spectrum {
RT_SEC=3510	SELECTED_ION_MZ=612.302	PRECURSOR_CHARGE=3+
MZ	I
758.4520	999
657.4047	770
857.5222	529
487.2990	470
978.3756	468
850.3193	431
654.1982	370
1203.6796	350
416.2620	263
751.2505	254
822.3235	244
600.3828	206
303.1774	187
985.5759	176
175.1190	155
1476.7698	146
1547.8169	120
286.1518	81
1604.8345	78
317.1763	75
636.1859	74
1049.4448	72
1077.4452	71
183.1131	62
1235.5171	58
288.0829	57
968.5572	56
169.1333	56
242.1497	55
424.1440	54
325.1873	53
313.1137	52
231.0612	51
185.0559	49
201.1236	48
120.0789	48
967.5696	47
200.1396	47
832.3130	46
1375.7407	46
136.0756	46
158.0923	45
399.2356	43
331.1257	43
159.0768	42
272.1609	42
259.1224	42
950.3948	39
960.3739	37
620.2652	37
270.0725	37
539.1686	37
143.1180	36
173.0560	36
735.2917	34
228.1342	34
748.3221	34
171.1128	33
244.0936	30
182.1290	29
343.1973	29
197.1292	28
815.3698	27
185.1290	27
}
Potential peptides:
  DDGATGDPVQVTGLALGAR plus a sodium ion in place of a proton (+21.982 Da), site not determined (prob. 90%)
Source protein: IPTL-CTERM protein sorting domain-containing protein (MELA_00855, A0A564ZIL9); Species: Candidatus Methylomirabilis; Precursor neutral mass: 1833.884 Da
Fragment annotation:
mz,ion
143.1180,internal GL-CO
158.0923,y(1)-NH3
159.0768,internal TG
169.1333,internal PV-CO
171.1128,internal GL
173.0560,internal DG
175.1190,y(1)
183.1131,internal VT-H2O
185.1290,internal LA
197.1292,internal PV
200.1396,internal VQ-CO
201.1236,internal VT
228.1342,internal VQ
231.0612,b(2)
242.1497,internal GLA
244.0936,internal DGA
270.0725,b(3)-H2O
272.1609,internal TGL
286.1518,y(3)-NH3
288.0829,b(3)
303.1774,y(3)
325.1873,internal PVQ
343.1973,internal TGLA
399.2356,y(4)-NH3
416.2620,y(4)
487.2990,y(5)
600.3828,y(6)
636.1859,b(7)-H2O
654.1982,b(7)
657.4047,y(7)
751.2505,b(8)
758.4520,y(8)
822.3235,a(9)
832.3130,b(9)-H2O
850.3193,b(9)
857.5222,y(9)
960.3739,b(10)-H2O
967.5696,y(10)-H2O
968.5572,y(10)-NH3
978.3756,b(10)
985.5759,y(10)
1049.4448,a(11)
1077.4452,b(11)
1235.5171,b(13)
1375.7407,y(14)
1476.7698,y(15)
1547.8169,y(16)
1604.8345,y(17)

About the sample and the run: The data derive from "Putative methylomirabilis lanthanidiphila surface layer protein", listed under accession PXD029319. Sample from Candidatus Methylomirabilis lanthanidiphila. Conditions of this sample: material: enriched S-layer patches from bioreactor enrichment culture; medium: nitrite mineral medium with methane; extract: S-layer enrichment (SDS boiling, ultracentrifugation). The enzyme used for digestion was trypsin. The spectra were recorded on Q Exactive.